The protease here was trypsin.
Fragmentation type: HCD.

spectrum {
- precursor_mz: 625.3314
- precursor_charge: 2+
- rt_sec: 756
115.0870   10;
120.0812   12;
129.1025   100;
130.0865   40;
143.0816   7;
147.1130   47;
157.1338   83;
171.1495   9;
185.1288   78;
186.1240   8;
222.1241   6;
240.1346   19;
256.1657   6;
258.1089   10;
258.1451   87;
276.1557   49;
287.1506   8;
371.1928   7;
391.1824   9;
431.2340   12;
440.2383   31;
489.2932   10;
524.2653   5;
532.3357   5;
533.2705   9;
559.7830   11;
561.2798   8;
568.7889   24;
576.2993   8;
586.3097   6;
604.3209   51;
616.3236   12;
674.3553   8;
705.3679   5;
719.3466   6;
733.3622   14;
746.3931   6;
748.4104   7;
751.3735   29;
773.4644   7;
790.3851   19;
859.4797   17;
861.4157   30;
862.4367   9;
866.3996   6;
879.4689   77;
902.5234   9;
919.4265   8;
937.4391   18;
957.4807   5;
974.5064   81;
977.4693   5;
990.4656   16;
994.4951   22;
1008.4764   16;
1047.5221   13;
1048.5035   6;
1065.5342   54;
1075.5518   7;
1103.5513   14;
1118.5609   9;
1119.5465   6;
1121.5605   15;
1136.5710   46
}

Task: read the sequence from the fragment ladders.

The precursor, m/z 625.3314 with charge state 2+, has neutral mass 1248.648 Da.

y ions in order from the C-terminus, measured from water plus a proton (19.018):
y1 147.1130: +128.0952 = K
y2 276.1557: +129.0427 = E
y3 391.1824: +115.0267 = D
y5 576.2993: +185.1169 = a gap (could be G + K, in either order)
y7 879.4689: +303.1696 = a gap (could be F + R, in either order)
y8 994.4951: +115.0262 = D
y9 1065.5342: +71.0391 = A
y10 1136.5710: +71.0368 = A
Whole peptide (MH+) minus the last y ion: 113.08 = L/I

The b series goes from the N-terminus, and its starting value is a proton (1.007):
b2 185.1288: +184.1215 = a gap (could be A + L/I, in either order)
b3 256.1657: +71.0369 = A
b4 371.1928: +115.0271 = D
b? 859.4797: +488.2869 = a stretch of undetermined residues
b? 974.5064: +115.0267 = D
b? 1103.5513: +129.0449 = E
The last b ion falls 128.09 short of MH+ minus water, which corresponds to K

What the steps support is LAAD<303.1696><185.1169>DEK; they leave the rest open. L stands for leucine or isoleucine, which have the same mass.

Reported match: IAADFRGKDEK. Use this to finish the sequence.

FR weighs 303.170, for the gap of 303.1696.
GK weighs 185.116, for the gap of 185.1169.
Peptide mass: 1248.646 Da (calculated).

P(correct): 99%
Fragment assignments:
ion	m/z
internal-AA-CO	115.0870
imm F	120.0812
y(1)-H2O	129.1025
y(1)-NH3	130.0865
internal-AA	143.0816
y(1)	147.1130
a(2)	157.1338
b(2)	185.1288
internal-GK	186.1240
b(3)	256.1657
internal-AAD	258.1089
y(2)-H2O	258.1451
y(2)	276.1557
b(4)	371.1928
y(3)	391.1824
y(7)-H2O++	431.2340
y(7)++	440.2383
internal-FRGK	489.2932
y(9)-H2O++	524.2653
y(9)++	533.2705
y(10)-H2O++	559.7830
y(10)++	568.7889
y(5)	576.2993
precursor-H2O++	616.3236
b(8)	859.4797
y(7)-NH3	862.4367
y(7)	879.4689
b(9)-NH3	957.4807
b(9)	974.5064
y(8)-NH3	977.4693
y(8)	994.4951
y(9)-H2O	1047.5221
y(9)-NH3	1048.5035
y(9)	1065.5342
a(10)	1075.5518
b(10)	1103.5513
y(10)-H2O	1118.5609
y(10)-NH3	1119.5465
y(10)	1136.5710